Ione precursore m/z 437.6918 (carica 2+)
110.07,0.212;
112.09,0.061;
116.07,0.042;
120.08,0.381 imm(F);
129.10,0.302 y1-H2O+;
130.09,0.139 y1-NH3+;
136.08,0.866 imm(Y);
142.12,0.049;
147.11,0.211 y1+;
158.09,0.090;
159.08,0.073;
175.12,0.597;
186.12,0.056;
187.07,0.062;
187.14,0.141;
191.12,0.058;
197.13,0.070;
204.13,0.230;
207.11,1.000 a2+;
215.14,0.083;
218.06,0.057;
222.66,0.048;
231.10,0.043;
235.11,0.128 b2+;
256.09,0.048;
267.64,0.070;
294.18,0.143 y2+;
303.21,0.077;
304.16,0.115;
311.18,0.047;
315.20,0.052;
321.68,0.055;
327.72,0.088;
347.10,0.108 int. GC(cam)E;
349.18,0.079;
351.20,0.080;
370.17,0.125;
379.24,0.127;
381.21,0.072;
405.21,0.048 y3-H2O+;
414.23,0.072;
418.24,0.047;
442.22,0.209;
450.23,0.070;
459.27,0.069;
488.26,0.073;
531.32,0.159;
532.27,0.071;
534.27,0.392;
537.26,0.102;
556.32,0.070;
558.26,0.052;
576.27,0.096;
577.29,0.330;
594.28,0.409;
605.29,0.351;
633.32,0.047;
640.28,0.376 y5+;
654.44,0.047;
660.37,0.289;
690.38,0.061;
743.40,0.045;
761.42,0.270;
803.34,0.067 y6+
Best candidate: AYGC(cam)EFK
Probability: 0.95
Mods: carbamidomethylation on C4
Molecular formula: C39H55N9O12S
Calculated monoisotopic mass: 873.3691 Da
Precursor mass error: -0.0 ppm
Intensity explained: 37%
Organism: Dehalobacter restrictus
Order not shown by the fragments: G3-E5
Probable co-eluting peptide: RPGMYIGSTSSR [z=3] - 175.12 = y1+, 311.18 = b3+, 349.18 = y3+, 442.22 = b4+, 450.23 = y4+, 537.26 = y5+, 594.28 = y6+, 605.29 = b5+

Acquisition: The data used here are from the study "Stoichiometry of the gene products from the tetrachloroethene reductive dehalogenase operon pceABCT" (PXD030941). The sample analysed here came from Dehalobacter restrictus. The protease here was trypsin. For these measurements the instrument was Orbitrap Exploris 480 and fragmentation was done by HCD.